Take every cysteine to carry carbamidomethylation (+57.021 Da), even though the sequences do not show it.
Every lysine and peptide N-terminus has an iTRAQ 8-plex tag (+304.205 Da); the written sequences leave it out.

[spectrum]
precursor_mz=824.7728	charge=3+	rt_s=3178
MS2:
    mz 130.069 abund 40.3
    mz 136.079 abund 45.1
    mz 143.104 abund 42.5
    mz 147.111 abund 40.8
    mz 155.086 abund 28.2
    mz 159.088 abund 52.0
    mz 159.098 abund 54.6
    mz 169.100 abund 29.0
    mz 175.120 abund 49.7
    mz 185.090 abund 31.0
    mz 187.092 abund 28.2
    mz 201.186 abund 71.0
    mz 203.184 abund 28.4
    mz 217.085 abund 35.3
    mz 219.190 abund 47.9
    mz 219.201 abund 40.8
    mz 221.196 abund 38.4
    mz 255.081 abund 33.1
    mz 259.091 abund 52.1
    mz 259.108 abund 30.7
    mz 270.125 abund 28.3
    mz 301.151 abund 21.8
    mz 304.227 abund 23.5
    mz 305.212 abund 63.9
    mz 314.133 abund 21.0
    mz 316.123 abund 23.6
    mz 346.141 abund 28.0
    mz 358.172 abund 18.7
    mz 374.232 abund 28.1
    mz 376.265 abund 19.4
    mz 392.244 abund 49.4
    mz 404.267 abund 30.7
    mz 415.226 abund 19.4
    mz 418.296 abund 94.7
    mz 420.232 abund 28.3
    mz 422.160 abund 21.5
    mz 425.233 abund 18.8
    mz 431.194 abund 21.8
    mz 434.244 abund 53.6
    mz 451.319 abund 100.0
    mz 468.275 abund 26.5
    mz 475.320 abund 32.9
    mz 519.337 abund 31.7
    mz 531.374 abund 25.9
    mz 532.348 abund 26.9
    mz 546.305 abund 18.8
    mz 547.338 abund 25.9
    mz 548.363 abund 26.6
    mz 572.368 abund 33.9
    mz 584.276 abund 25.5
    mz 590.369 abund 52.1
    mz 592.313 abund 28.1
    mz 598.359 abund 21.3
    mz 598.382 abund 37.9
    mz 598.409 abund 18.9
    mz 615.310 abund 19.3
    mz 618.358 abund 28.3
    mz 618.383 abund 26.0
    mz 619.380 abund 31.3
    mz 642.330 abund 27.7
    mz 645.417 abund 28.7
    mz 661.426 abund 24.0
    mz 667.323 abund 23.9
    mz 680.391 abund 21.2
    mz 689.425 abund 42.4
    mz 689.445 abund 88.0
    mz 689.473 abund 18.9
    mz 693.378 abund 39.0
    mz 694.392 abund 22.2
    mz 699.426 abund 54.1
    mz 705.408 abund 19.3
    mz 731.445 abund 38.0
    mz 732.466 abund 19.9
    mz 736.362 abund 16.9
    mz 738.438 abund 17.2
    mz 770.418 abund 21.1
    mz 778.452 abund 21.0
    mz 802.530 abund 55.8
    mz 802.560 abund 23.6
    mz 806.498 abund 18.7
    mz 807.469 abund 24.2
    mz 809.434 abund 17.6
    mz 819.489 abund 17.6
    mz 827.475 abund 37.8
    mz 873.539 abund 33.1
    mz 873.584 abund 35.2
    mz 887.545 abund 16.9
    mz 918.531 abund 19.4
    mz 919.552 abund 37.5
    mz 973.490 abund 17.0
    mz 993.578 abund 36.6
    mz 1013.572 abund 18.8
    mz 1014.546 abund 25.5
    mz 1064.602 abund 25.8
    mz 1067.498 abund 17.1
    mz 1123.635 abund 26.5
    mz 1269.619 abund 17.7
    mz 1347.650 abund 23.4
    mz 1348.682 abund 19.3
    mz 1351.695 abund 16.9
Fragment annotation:
- 451.319: y1 +K
- 598.382: y2 +F
- 699.426: y3 +T
- 1013.572: y6 +WGA
- 418.296: b1 +I
- 519.337: b2 +T
- 689.445: b4 +AV
- 802.530: b5 +L
- 873.584: b6 +A
- 572.368: b3-H2O
- 305.212: tag ion
Match: ITAVLANEDDIWGATFK
Probability correct: 90%
Mods: only the fixed ones
Chemical formula: C99[13C]14H178N26[15N]2O33
Share of listed intensity explained: 19%
Backbone bonds with an ion: 9 of 16
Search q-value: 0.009
Precursor neutral mass: 2471.297 Da
Order taken from the database: A3-V4, N7-I11, W12-A14

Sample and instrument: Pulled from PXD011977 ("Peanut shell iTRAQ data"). Species: Arachis hypogaea. The sample was digested using trypsin. Mass spectrometer used: TripleTOF 5600.